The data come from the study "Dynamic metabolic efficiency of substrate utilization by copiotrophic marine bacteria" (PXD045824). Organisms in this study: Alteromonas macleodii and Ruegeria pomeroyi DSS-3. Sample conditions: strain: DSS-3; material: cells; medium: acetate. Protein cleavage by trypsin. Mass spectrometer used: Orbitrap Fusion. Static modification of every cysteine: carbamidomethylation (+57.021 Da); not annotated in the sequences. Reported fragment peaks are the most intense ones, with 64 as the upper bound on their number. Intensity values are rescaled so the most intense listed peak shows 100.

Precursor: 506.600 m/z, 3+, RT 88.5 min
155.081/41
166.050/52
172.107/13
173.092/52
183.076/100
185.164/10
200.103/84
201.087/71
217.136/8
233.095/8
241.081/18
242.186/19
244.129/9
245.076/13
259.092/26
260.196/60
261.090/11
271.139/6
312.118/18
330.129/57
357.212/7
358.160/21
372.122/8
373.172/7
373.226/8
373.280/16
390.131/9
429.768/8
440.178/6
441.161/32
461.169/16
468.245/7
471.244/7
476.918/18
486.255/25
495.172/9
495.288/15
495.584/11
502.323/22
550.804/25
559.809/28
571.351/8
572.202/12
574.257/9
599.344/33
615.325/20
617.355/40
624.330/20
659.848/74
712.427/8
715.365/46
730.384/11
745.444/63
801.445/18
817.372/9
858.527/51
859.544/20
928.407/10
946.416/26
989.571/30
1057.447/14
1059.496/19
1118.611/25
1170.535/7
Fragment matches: [(260.196, "y2"), (373.280, "y3"), (502.323, "y4"), (617.355, "y5"), (745.444, "y6"), (373.226, "y6^2"), (858.527, "y7"), (429.768, "y7^2"), (989.571, "y8"), (495.288, "y8^2"), (1118.611, "y9"), (559.809, "y9^2"), (624.330, "y10^2"), (659.848, "y11^2"), (200.103, "b2"), (271.139, "b3"), (242.186, "y2-H2O"), (599.344, "y5-H2O"), (550.804, "y9-H2O^2"), (615.325, "y10-H2O^2"), (715.365, "y12-NH3^2"), (183.076, "b2-NH3"), (172.107, "a2"), (173.092, "AE-CO internal"), (201.087, "AE internal"), (233.095, "EM-CO internal"), (241.081, "EE-H2O internal"), (244.129, "KD internal"), (245.076, "DE internal"), (259.092, "EE internal"), (261.090, "EM internal"), (312.118, "AEE-H2O internal"), (330.129, "AEE internal"), (357.212, "LKD internal"), (358.160, "DEI internal"), (372.122, "EEM-H2O internal"), (373.172, "KDE internal"), (390.131, "EEM internal"), (461.169, "AEEM internal"), (471.244, "DEIL internal"), (486.255, "LKDE internal")]
Sequence: AQAEEMLKDEILK
Estimated confidence: 0.99
Calculated monoisotopic mass: 1516.7807 Da | Explained intensity: 77% | Backbone bonds with an ion: 10 of 12 | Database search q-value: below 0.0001 | From protein: fructose-bisphosphate aldolase (fda, Q5LS70) | Species: Ruegeria pomeroyi | Neutral mass: 1516.778 Da